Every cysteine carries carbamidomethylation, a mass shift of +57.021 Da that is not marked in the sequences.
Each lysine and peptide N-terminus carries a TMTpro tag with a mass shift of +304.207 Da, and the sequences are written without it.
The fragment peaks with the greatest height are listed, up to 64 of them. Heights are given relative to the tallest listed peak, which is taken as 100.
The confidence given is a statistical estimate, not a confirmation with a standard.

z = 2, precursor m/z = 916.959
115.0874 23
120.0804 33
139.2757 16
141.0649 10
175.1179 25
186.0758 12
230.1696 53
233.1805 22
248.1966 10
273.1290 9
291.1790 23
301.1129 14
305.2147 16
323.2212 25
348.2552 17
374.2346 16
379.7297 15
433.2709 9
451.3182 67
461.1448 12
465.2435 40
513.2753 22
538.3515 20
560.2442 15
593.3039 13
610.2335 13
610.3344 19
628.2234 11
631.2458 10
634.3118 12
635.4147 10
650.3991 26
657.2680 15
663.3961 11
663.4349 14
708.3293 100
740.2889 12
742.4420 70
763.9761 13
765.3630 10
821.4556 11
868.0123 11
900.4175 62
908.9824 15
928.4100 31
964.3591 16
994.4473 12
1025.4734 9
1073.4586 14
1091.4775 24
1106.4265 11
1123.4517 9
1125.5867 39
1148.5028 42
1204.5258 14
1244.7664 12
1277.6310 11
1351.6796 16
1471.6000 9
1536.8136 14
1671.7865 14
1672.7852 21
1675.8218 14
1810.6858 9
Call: CQDGYYGFSK
How sure: very strong, 99%
Chemical formula: C70[13C]14H123N15[15N]4O24S | Theoretical neutral mass: 1831.9060 Da | Explained intensity: 44% | Bonds covered: 8 of 9 | From protein: Multiple epidermal growth factor-like domains protein 9 (MEGF9, Q9H1U4) | Location: 286-295 | Measured neutral mass: 1831.903 Da | Order not shown by the fragments: G4-Y5
Identified fragments:
mz,ion
120.0804,imm(F)
301.1129,internal-QDG
305.2147,tag ion
451.3182,y1
465.2435,b1
538.3515,y2
593.3039,b2
708.3293,b3
742.4420,y4
900.4175,a5
928.4100,b5
1073.4586,b6-H2O
1091.4775,b6
1125.5867,y7
1148.5028,b7

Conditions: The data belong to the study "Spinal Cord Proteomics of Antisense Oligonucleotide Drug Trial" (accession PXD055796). Taxonomy: Homo sapiens. Sample conditions: run type: fraction series; material: spinal cord tissue; extract: high-pH reversed-phase peptide fraction; fraction: 87. Proteins were cut into peptides with trypsin. Fragmentation: HCD; instrument: Orbitrap Astral.